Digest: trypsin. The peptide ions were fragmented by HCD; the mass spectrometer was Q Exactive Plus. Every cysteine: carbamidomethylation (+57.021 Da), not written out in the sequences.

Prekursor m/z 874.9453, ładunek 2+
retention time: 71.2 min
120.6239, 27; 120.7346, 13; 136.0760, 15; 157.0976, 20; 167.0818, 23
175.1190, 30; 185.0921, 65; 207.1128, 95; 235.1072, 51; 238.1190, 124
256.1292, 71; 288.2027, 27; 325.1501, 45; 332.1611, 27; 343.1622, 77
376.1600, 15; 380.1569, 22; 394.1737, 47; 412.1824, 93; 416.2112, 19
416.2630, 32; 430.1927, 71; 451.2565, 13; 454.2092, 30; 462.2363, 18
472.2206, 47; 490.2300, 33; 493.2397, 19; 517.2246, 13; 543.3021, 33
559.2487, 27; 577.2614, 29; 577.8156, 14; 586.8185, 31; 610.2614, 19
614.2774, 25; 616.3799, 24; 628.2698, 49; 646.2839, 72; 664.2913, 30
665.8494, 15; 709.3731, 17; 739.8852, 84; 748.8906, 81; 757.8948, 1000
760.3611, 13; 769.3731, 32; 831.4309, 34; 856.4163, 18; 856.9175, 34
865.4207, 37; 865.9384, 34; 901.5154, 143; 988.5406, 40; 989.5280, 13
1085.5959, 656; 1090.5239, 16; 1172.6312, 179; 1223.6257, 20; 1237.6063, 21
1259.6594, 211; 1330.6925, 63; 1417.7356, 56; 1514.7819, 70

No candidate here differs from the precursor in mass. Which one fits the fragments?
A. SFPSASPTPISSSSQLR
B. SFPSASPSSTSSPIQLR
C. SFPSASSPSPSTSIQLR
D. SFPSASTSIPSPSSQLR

SFPSASSPSPSTSIQLR, listed as C. Compare the matched b and y ions: 17 for A, 20 for B, 24 for C and 17 for D.

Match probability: 99%
Assigned peaks: int PS-CO 157.0976 | int PS-H2O 167.0818 | y1 175.1190 | int PS 185.0921 | a2 207.1128 | b2 235.1072 | int PSA-H2O 238.1190 | int PSA 256.1292 | y2 288.2027 | b3 332.1611 | int PSAS 343.1622 | y3 416.2630 | int PSASS 430.1927 | y8++ 451.2565 | a5 462.2363 | b5-H2O 472.2206 | b5 490.2300 | y10++ 543.3021 | b6-H2O 559.2487 | b6 577.2614 | y11-H2O++ 577.8156 | y11++ 586.8185 | y5 616.3799 | b7-H2O 646.2839 | b7 664.2913 | y13++ 665.8494 | y14++ 709.3731 | y15-H2O++ 748.8906 | y15++ 757.8948 | y16++ 831.4309 | precursor-H2O++ 865.9384 | y8 901.5154 | y9 988.5406 | y10 1085.5959 | y11 1172.6312 | y12 1259.6594 | y13 1330.6925 | y14 1417.7356 | y15 1514.7819